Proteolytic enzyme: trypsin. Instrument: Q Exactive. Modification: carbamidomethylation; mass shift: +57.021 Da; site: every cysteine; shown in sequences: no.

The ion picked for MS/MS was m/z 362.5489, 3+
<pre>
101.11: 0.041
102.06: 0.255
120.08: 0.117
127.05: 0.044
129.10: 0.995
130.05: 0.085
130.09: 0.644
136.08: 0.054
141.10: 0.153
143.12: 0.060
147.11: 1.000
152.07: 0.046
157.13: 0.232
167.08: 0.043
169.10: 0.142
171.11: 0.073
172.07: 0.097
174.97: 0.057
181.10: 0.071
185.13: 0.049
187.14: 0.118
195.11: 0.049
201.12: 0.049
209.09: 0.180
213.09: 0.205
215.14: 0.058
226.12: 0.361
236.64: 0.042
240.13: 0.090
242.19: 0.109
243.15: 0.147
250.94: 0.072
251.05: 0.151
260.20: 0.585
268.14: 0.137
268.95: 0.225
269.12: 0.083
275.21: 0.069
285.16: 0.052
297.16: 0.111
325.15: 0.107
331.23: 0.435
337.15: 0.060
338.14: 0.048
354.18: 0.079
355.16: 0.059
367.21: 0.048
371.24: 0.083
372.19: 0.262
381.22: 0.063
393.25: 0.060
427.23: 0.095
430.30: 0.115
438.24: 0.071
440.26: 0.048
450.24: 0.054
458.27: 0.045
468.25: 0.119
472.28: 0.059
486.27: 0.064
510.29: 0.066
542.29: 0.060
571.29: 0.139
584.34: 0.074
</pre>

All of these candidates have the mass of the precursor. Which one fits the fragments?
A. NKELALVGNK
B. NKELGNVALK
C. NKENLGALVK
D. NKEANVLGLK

Option: B; peptide: NKELGNVALK.

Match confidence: confident, 99%
Annotation: 147.11 is y1, 260.20 is y2, 331.23 is y3, 430.30 is y4, 243.15 is b2, 372.19 is b3, 542.29 is b5, 129.10 is y1-H2O, 130.09 is y1-NH3, 242.19 is y2-H2O, 584.34 is y6-NH3, 226.12 is b2-NH3, 354.18 is b3-H2O, 355.16 is b3-NH3, 143.12 is int LG-CO, 157.13 is int AL-CO, 171.11 is int LG, 172.07 is int GN, 185.13 is int AL, 285.16 is int LGN, 101.11 is imm(K), 102.06 is imm(E)